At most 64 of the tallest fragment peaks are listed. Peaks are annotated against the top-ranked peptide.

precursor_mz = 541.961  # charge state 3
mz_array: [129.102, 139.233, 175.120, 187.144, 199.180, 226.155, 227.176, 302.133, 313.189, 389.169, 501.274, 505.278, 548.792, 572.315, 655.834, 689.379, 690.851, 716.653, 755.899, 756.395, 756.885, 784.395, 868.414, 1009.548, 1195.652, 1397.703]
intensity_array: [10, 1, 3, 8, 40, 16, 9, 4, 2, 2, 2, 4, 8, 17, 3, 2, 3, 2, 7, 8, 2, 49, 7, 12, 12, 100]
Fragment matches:
175.120: y1 +R
501.274: y4 +PQT
572.315: y5 +A
784.395: y7 +PD
1009.548: y9 +PK
505.278: y9 2+
548.792: y10 2+ +S
1195.652: y11 +V
655.834: y12 2+ +D
1397.703: y13 +S
755.899: y14 2+ +I
227.176: b2 +LI
690.851: y13-NH3 2+
199.180: a2
226.155: int PK
302.133: int SDV
313.189: int SPK
389.169: int SDVS
756.395: y14 2+ M+1
Best hit: LISDVSPKPDAPQTR
Estimated probability: 0.99
Chemical formula: C70H118N20O24
Calculated monoisotopic mass: 1622.8628 Da
Share of listed intensity explained: 90%
Bonds covered: 10 of 14
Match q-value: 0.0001
Source protein: Chromatin assembly factor 1 subunit A-like (LOC113503548, A0A7E5WM03)
Residues the ladder does not order: P7-K8, P9-D10, P12-T14

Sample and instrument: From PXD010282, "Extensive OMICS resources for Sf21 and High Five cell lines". Species listed for the study: Spodoptera frugiperda and Trichoplusia ni. Sample details: strain: High Five; material: cells; extract: tryptic peptides, high pH reversed-phase prefractionated; method: MaxQuant Andromeda peak list, HCD FTMS. Enzymatic digestion was performed using trypsin. The peak lists were processed by MaxQuant, which moves fragments of known charge to their 1+ m/z.